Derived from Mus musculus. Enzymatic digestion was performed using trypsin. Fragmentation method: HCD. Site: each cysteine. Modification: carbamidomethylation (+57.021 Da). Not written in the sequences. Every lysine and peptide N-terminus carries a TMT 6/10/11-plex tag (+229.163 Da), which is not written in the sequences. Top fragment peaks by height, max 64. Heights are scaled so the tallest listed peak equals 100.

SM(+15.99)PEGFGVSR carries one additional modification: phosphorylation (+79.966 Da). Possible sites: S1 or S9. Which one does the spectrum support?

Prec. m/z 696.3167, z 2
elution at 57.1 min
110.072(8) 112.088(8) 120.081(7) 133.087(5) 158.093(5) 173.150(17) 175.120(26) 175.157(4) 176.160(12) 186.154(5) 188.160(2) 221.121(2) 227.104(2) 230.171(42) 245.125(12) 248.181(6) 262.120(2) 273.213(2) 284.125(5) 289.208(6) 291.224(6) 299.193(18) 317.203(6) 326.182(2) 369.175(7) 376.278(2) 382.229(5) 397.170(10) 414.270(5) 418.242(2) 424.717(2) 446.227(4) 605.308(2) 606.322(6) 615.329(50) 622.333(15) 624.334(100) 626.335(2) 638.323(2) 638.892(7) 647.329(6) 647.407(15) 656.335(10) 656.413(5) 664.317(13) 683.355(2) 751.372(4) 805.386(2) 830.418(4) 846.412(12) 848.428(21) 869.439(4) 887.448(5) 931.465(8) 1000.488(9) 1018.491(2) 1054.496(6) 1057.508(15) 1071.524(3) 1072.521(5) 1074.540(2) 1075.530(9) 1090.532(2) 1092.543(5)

Compatible with b1 at 397.170, y6 at 622.333 and y8 at 848.428: S1. Not compatible: S9. The site is S1, and the peptide is written S(+79.97)M(+15.99)PEGFGVSR.

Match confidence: near certain
Marked peaks:
112.09,imm. R-NH3
120.08,imm. F
158.09,y1-NH3
175.12,y1
230.17,cleaved tag
245.13,y2-NH3
262.12,internal GFG
284.13,internal PEG
369.18,a1
397.17,b1
418.24,y4
424.72,y8^2
446.23,b2-H3PO4
605.31,y6-NH3
622.33,y6
647.33,precursor-H3PO4^2
664.32,precursor-CH4SO^2
751.37,y7
830.42,y8-H2O
848.43,y8
931.47,y9-CH4SO